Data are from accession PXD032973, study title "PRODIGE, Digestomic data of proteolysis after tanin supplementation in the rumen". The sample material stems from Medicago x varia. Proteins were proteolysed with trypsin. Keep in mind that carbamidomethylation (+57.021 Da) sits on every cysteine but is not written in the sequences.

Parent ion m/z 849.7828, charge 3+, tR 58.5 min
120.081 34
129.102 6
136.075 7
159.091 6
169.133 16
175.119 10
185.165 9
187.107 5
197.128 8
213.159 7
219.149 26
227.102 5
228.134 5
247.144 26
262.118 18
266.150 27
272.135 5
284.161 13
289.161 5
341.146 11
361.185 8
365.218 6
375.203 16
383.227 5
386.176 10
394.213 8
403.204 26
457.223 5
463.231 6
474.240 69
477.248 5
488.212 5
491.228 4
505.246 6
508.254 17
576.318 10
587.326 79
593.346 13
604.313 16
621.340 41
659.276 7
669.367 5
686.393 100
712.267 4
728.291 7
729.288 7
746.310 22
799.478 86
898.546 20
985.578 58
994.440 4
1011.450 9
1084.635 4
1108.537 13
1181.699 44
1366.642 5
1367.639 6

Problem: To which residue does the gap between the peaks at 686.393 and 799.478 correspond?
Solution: With a residue mass of 113.084, leucine or isoleucine (L/I) matches the gap of 113.085.

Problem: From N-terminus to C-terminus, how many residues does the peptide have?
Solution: Length: 23 residues.

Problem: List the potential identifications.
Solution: FVFNLPENFGNSPVSVIVLANNR
Confidence: high

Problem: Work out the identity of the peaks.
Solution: 175.119 y(1) | 289.161 y(2) | 403.204 y(3) | 474.240 y(4) | 587.326 y(5) | 686.393 y(6) | 799.478 y(7) | 898.546 y(8) | 985.578 y(9) | 1181.699 y(11) | 247.144 b(2) | 394.213 b(3) | 508.254 b(4) | 621.340 b(5) | 1108.537 b(9) | 1366.642 b(12) | 272.135 y(2)-NH3 | 386.176 y(3)-NH3 | 669.367 y(6)-NH3 | 491.228 b(4)-NH3 | 604.313 b(5)-NH3 | 219.149 a(2) | 593.346 a(5) | 169.133 int(PV-CO) | 185.165 int(VI-CO) | 187.107 int(VS) | 197.128 int(PV) | 213.159 int(VI) | 227.102 int(PE) | 228.134 int(NL) | 262.118 int(FN) | 266.150 int(SPV-H2O) | 284.161 int(SPV) | 341.146 int(PEN) | 361.185 int(VFN) | 375.203 int(FNL) | 383.227 int(PVSV) | 488.212 int(PENF) | 659.276 int(PENFGN) | 120.081 F immonium | 1367.639 b(12)+i

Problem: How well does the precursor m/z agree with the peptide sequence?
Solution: Expected m/z 849.7833; deviation -0.6 ppm.

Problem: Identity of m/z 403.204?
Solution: mz=403.204; ion=y(3); description=the last 3 residues (NNR), charge 1+